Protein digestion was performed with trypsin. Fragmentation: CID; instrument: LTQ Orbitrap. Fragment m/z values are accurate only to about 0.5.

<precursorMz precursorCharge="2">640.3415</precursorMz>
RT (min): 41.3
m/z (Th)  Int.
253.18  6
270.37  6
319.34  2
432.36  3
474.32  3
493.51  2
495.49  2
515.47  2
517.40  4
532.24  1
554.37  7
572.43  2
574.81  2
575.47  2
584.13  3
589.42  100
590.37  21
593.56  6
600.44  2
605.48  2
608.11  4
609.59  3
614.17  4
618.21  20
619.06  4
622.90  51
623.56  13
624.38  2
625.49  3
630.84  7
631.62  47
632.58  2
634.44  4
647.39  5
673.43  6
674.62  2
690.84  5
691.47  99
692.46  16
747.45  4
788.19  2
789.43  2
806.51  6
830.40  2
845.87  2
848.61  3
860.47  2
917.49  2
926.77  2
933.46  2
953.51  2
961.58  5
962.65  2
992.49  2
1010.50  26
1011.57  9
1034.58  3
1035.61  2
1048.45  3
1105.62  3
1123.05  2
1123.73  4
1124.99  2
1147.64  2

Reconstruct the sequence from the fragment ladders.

Taking the precursor at m/z 640.3415 with its charge of 2+, we get a neutral mass of 1278.668 Da.

Beginning at water plus a proton (19.018), read the y ions from the C-terminus:
y(n) 319.34: +300.32 = a gap consistent with H + Y, or N + W
y(n) 432.36: +113.02 = L/I
y(n) 590.37: +158.01 = a gap consistent with A + S, or G + T
y(n) 691.47: +101.10 = T
y(n) 806.51: +115.04 = D
y(n) 953.51: +147.00 = F
y(n) 1010.50: +56.99 = G
Subtracting the last y ion from MH+: 269.18 = a gap consistent with L/I + R

b-ion series, N-terminus onward, starting at 1.007 (a proton):
b2 270.37: +269.36 = a gap consistent with L/I + R
b4 474.32: +203.95 = a gap consistent with C + T, or F + G, or G + M(+15.99)
b5 589.42: +115.10 = D
b7 747.45: +158.03 = a gap consistent with A + S, or G + T
b8 848.61: +101.16 = T
b9 961.58: +112.97 = L/I
b11 1105.62: +144.04 = a gap consistent with G + S
MH+ minus water minus the last b ion: 156.05 = R

The complement of y 590.37 lies 57.14 from b 747.45: G

Putting the steps together: <269.36>GFDTGTL<144.04>R. This is not a full sequence. L stands for leucine or isoleucine, which have the same mass.

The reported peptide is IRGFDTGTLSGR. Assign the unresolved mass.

IR accounts for the 269.36 gap (calc. 269.185).
SG accounts for the 144.04 gap (calc. 144.053).
Total: 1278.668 Da calculated, 1278.668 Da from the precursor.

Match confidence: 0.99
Annotated peaks:
319.34  y3+ +SGR
432.36  y4+ +L
590.37  y6+ +GT
691.47  y7+ +T
806.51  y8+ +D
953.51  y9+ +F
1010.50  y10+ +G
270.37  b2+ +IR
474.32  b4+ +GF
589.42  b5+ +D
747.45  b7+ +TG
848.61  b8+ +T
961.58  b9+ +L
1105.62  b11+ +SG
515.47  y5-H2O+
789.43  y8-NH3+
992.49  y10-H2O+
253.18  b2-NH3+
631.62  parent-H2O++
692.46  y7+ isotope
962.65  b9+ isotope
1011.57  y10+ isotope